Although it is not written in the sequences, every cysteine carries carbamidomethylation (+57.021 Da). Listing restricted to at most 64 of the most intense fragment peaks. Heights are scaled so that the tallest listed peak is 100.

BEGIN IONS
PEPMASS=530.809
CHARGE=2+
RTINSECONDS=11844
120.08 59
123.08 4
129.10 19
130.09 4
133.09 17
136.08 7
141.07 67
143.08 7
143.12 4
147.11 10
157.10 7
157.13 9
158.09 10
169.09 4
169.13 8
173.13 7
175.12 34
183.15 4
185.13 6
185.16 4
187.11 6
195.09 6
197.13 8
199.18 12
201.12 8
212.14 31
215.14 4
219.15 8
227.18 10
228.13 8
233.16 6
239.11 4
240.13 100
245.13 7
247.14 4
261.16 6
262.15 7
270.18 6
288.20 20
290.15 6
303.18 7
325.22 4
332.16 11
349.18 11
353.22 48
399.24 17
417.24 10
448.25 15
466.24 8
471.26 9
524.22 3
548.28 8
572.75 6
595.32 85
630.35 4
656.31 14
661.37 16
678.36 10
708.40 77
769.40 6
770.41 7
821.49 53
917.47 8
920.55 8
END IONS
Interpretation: [+43.0058]-PVLIFVSSR, probability 0.99
Modifications: carbamylation on the N-terminus
Chemical formula: C49H81N13O13
Matched intensity: 68%
Protein's organism: Homo sapiens
Measured neutral mass: 1059.603 Da
Stretches of unproven order: none
Labelled peaks: {"y1": 175.12, "y2": 262.15, "y3": 349.18, "y4": 448.25, "y5": 595.32, "y6": 708.40, "y7": 821.49, "y8": 920.55, "b1": 141.07, "b2": 240.13, "b3": 353.22, "y1-NH3": 158.09, "y2-NH3": 245.13, "y3-NH3": 332.16, "a2": 212.14, "a3": 325.22, "int(VS)": 187.11, "int(LI-CO)": 199.18, "int(FV-CO)": 219.15, "int(LI)": 227.18, "int(IF-CO)": 233.16, "int(FV)": 247.14, "int(IF)": 261.16, "Imm-F": 120.08}

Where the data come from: The sample was sourced from Homo sapiens. Recorded for this sample: run type: fraction series; strain: HEK293; material: cells; dose: 250 µg peptide; fraction: 05. The sample was digested using trypsin. Ion dissociation was performed by HCD.